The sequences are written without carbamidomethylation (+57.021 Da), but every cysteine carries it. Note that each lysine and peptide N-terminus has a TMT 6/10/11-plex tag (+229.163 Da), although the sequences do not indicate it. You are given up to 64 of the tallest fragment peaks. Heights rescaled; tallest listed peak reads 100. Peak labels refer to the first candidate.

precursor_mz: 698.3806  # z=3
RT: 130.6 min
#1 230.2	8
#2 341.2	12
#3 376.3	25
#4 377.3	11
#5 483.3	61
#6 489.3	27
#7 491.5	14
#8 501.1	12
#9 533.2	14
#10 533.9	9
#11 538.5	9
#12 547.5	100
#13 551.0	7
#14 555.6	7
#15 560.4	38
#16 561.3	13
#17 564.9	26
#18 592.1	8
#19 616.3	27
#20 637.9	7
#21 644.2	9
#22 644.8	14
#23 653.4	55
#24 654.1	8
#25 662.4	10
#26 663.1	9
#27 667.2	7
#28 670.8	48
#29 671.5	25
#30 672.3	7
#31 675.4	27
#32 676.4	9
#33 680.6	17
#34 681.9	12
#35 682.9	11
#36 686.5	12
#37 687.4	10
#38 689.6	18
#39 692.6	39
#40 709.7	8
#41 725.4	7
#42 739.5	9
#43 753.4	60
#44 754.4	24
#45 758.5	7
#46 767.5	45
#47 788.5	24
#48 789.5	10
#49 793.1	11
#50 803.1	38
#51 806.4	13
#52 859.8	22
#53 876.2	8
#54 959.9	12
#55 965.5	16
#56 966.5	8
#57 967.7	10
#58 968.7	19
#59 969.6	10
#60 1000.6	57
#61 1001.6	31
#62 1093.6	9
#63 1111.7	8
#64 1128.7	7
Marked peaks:
- y1, 376.3
- b7²⁺ or b3-H2O, 483.3
- y2, 489.3
- y7²⁺, 501.1
- b8-H2O²⁺, 538.5
- b8²⁺, 547.5
- y3, 560.4
- y3+i, 561.3
- y8²⁺, 564.9
- b4, 616.3
- b10²⁺, 653.4
- y10²⁺, 670.8
- y4, 675.4
- y4+i, 676.4
- parent-H2O³⁺, 692.6
- b11²⁺, 709.7
- a5, 725.4
- y11²⁺, 739.5
- b5, 753.4
- b5+i, 754.4
- b12-H2O²⁺, 758.5
- b12²⁺, 767.5
- y5, 788.5
- y5+i, 789.5
- b13²⁺, 803.1
- b7, 965.5
- b7+i, 966.5
- y7, 1000.6
- y7+i, 1001.6
- b8, 1093.6
- y8, 1128.7
Candidate: GTLDHPDQPDLDAIK [99%]
Precursor error: -0.3 ppm
Backbone bonds with an ion: 9 of 14
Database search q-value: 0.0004
Neutral mass: 2092.120 Da
Peptide ends: one end was not made by the enzyme
Residues the ladder does not order: G1-D4, P6-D7, P9-D10

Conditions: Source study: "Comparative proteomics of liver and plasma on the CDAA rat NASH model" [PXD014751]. The sample under study is from Rattus norvegicus. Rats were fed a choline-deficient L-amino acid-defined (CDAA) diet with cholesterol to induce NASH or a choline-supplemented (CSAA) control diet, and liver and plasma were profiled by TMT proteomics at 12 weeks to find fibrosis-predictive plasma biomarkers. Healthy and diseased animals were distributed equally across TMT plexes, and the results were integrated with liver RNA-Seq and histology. The sample: strain: Han Wistar (RjHan:WI); time: 12 weeks on diet; diet: CDAA and CSAA animals mixed in one TMT plex. Proteolysis was carried out with trypsin. Tandem mass spectra were obtained on Orbitrap Fusion Lumos by means of CID fragmentation. Fragment m/z values are accurate only to about 0.5.